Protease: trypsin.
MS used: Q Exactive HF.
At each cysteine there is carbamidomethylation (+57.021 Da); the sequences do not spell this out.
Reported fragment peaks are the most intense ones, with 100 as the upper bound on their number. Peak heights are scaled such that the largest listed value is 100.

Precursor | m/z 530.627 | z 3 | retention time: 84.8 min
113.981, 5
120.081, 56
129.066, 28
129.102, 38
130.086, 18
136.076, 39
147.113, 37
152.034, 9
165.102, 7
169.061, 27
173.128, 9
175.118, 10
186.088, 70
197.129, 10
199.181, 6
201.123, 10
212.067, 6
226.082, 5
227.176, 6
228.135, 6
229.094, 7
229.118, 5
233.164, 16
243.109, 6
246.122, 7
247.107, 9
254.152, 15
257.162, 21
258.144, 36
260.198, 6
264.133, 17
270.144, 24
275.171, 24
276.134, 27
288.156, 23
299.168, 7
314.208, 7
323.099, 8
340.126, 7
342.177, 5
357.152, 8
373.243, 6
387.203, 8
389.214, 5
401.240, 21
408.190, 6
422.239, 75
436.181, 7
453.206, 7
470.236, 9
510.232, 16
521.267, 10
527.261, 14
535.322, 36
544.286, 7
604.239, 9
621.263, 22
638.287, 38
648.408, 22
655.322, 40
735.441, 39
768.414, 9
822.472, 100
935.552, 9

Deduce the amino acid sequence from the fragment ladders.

The neutral mass is 1588.859 Da for the 3+ precursor at m/z 530.627.

y series read C-terminus first; origin at water plus a proton (19.018):
y1 147.113: +128.095 = K
y2 275.171: +128.058 = Q
y3 422.239: +147.068 = F
y4 535.322: +113.083 = L/I
y5 648.408: +113.086 = L/I
y6 735.441: +87.033 = S
y7 822.472: +87.031 = S
y8 935.552: +113.080 = L/I
MH+ - last y ion: 654.31 = a gap that this step does not resolve

b series, N-terminal residue first, counted from a proton (1.007):
b2 186.088: +185.081 = maybe A + N, or G + Q; order not shown
b3 299.168: +113.080 = L/I
b5 527.261: +228.093 = maybe D + L/I, or E + V, or M + P, or N + N; order not shown
b6 655.322: +128.061 = Q

That gives [185.081 Da]L[228.093 Da]QLSSLLFQK; these steps do not settle the rest. Leu and Ile weigh the same, so both are written L.

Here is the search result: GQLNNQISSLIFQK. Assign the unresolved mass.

The gap of 185.081 is GQ, calculated 185.080.
The gap of 228.093 is NN, calculated 228.086.
The peptide's calculated mass is 1588.857 Da.

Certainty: almost certain
Peaks accounted for: 120.081 imm. F | 129.102 y1-H2O | 130.086 y1-NH3 | 147.113 y1 | 169.061 b2-NH3 | 173.128 internal IS-CO | 186.088 b2 | 199.181 internal LI-CO | 201.123 internal IS | 227.176 internal LI | 228.135 internal LN | 229.094 internal NN | 243.109 internal NQ | 257.162 y2-H2O | 258.144 y2-NH3 | 270.144 internal ISS-H2O | 275.171 y2 | 276.134 internal FQ | 288.156 internal ISS | 299.168 b3 | 314.208 internal SLI | 342.177 internal LNN | 357.152 internal NNQ | 401.240 internal ISSL | 422.239 y3 | 470.236 internal QLNN | 510.232 b5-NH3 | 527.261 b5 | 535.322 y4 | 638.287 b6-NH3 | 648.408 y5 | 655.322 b6 | 735.441 y6 | 822.472 y7 | 935.552 y8